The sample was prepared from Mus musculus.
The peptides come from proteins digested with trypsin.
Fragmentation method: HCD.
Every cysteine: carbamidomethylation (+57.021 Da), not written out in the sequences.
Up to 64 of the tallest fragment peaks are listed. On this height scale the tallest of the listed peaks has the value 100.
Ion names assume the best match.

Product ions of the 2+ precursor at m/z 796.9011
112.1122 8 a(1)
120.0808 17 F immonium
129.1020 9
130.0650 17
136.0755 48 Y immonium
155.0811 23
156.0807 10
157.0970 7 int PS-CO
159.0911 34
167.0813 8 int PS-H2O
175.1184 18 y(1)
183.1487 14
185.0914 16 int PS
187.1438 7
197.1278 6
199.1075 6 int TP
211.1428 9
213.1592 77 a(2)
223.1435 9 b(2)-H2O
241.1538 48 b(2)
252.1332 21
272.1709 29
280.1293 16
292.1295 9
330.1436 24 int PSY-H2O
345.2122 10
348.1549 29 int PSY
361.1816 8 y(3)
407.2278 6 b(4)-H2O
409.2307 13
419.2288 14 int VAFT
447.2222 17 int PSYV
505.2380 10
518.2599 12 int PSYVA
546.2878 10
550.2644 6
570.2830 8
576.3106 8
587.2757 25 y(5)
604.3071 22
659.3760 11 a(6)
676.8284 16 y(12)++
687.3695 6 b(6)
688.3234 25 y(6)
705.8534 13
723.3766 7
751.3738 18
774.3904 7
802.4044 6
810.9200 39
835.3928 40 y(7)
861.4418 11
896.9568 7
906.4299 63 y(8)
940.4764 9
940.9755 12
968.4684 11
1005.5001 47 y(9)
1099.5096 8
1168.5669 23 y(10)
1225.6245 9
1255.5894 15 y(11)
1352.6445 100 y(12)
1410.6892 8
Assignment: [Delta:H(2)C(2)]-ITPSYVAFTPEGER
P(correct): 80%